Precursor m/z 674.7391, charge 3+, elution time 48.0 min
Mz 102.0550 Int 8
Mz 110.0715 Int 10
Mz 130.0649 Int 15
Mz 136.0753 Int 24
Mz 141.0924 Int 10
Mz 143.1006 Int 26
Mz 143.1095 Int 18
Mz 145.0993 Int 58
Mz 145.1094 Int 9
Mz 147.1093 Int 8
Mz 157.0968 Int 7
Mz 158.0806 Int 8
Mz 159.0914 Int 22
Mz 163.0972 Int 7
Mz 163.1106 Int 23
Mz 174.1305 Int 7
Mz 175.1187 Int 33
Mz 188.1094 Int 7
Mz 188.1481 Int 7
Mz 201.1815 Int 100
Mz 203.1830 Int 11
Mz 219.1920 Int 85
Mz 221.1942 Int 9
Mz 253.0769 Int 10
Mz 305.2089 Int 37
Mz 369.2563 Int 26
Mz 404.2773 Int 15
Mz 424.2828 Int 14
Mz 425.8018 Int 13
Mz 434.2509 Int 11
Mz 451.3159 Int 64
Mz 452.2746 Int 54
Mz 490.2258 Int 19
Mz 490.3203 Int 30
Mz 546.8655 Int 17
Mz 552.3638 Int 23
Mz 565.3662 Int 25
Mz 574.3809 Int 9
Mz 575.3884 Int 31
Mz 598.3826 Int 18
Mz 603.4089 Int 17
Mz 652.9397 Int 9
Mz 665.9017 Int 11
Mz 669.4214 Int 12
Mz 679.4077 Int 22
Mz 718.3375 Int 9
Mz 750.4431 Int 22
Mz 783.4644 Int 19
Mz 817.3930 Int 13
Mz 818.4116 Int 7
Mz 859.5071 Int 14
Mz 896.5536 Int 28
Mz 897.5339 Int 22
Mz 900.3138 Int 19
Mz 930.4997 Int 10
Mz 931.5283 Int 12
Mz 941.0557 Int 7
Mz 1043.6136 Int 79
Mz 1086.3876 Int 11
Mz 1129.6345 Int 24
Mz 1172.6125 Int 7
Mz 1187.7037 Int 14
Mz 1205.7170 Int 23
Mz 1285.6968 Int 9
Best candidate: (+304.21)-K(+304.21)IEILVLDEADR, 0.99
Elemental formula: C76[13C]14H156N22[15N]2O27 | Theoretical neutral mass: 2021.1982 Da | Matched intensity: 15% | Bond coverage: 8 of 11 | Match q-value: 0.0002 | Taxon: Penaeus vannamei
Fragment matches: 102.06 [immonium E], 175.12 [y1], 369.26 [b1^2], 425.80 [b2^2], 490.23 [y4], 490.32 [b3^2], 546.87 [b4^2], 603.41 [b5^2], 652.94 [b6^2], 718.34 [y6], 1172.61 [y10], 1285.70 [y11]

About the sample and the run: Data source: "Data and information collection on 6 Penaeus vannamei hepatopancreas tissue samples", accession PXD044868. Species of origin: Penaeus vannamei. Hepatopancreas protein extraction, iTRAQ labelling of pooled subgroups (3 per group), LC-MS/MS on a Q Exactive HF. Sample conditions: material: hepatopancreas; treatment: white spot syndrome virus infection; time: 12 h post infection. The protease used was trypsin. These spectra were measured on Q Exactive HF.